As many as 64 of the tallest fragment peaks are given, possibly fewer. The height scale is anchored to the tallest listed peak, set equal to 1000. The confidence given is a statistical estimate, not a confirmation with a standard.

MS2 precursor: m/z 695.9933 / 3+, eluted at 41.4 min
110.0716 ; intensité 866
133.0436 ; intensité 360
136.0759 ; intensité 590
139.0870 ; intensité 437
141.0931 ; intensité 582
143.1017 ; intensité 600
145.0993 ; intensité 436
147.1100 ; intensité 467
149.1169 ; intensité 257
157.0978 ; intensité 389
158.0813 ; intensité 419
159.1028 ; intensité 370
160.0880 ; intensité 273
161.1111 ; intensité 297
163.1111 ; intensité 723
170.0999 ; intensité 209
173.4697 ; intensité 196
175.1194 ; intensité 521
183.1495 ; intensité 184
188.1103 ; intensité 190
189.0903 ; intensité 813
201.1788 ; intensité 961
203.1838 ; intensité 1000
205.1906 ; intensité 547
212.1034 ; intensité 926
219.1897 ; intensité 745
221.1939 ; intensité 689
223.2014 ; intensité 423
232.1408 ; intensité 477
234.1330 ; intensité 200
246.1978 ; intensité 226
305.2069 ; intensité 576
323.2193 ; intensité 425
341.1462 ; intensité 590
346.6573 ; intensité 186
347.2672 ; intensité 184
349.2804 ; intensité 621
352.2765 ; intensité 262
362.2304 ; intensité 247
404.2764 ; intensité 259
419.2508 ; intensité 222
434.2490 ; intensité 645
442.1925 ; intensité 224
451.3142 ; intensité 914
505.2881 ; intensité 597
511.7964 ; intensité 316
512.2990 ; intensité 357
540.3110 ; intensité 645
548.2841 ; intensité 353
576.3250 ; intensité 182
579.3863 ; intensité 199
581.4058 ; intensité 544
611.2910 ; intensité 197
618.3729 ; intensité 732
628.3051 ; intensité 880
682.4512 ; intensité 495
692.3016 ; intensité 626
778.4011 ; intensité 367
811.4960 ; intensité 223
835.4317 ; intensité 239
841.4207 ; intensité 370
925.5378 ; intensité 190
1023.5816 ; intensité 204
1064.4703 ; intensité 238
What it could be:
1. [iTRAQ8plex]-EALC[Carbamidomethyl]GC[Carbamidomethyl]SVNVPTM[Oxidation]DGR (confident, 99%)
PTMs: an iTRAQ 8-plex tag on the N-terminus, carbamidomethylation on C4, carbamidomethylation on C6 and oxidation on M13
Elemental formula: C76[13C]7H140N25[15N]O30S3
Calculated mass: 2084.9596 Da
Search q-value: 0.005
Peak identities:
110.0716 ; intensité 866 <?>
133.0436 ; intensité 360 <imm(C(cam))>
136.0759 ; intensité 590 <?>
139.0870 ; intensité 437 <?>
141.0931 ; intensité 582 <?>
143.1017 ; intensité 600 <?>
145.0993 ; intensité 436 <?>
147.1100 ; intensité 467 <?>
149.1169 ; intensité 257 <?>
157.0978 ; intensité 389 <?>
158.0813 ; intensité 419 <?>
159.1028 ; intensité 370 <?>
160.0880 ; intensité 273 <?>
161.1111 ; intensité 297 <?>
163.1111 ; intensité 723 <?>
170.0999 ; intensité 209 <?>
173.4697 ; intensité 196 <?>
175.1194 ; intensité 521 <y1>
183.1495 ; intensité 184 <?>
188.1103 ; intensité 190 <?>
189.0903 ; intensité 813 <?>
201.1788 ; intensité 961 <?>
203.1838 ; intensité 1000 <?>
205.1906 ; intensité 547 <?>
212.1034 ; intensité 926 <?>
219.1897 ; intensité 745 <?>
221.1939 ; intensité 689 <?>
223.2014 ; intensité 423 <?>
232.1408 ; intensité 477 <y2>
234.1330 ; intensité 200 <?>
246.1978 ; intensité 226 <?>
305.2069 ; intensité 576 <?>
323.2193 ; intensité 425 <?>
341.1462 ; intensité 590 <?>
346.6573 ; intensité 186 <y6^2+>
347.2672 ; intensité 184 <?>
349.2804 ; intensité 621 <?>
352.2765 ; intensité 262 <?>
362.2304 ; intensité 247 <?>
404.2764 ; intensité 259 <?>
419.2508 ; intensité 222 <?>
434.2490 ; intensité 645 <b1>
442.1925 ; intensité 224 <?>
451.3142 ; intensité 914 <?>
505.2881 ; intensité 597 <b2>
511.7964 ; intensité 316 <?>
512.2990 ; intensité 357 <?>
540.3110 ; intensité 645 <?>
548.2841 ; intensité 353 <?>
576.3250 ; intensité 182 <?>
579.3863 ; intensité 199 <?>
581.4058 ; intensité 544 <?>
611.2910 ; intensité 197 <?>
618.3729 ; intensité 732 <b3>
628.3051 ; intensité 880 <y6-CH4SO>
682.4512 ; intensité 495 <?>
692.3016 ; intensité 626 <y6>
778.4011 ; intensité 367 <b4>
811.4960 ; intensité 223 <?>
835.4317 ; intensité 239 <b5>
841.4207 ; intensité 370 <?>
925.5378 ; intensité 190 <?>
1023.5816 ; intensité 204 <?>
1064.4703 ; intensité 238 <b7-H2O>

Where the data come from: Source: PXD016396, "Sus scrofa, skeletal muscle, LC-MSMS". The origin of the sample is Sus scrofa domesticus. Sample conditions: run type: fraction series; strain: Duroc x Landrace x Large White crossbred; material: longissimus dorsi skeletal muscle; multiplexed diets: control (1.31% lysine), lysine deficiency (0.83% lysine), lysine rescue, pooled reference; fraction: 12. Protease: trypsin. Peptides were fragmented with HCD and the spectra were recorded on Orbitrap Fusion.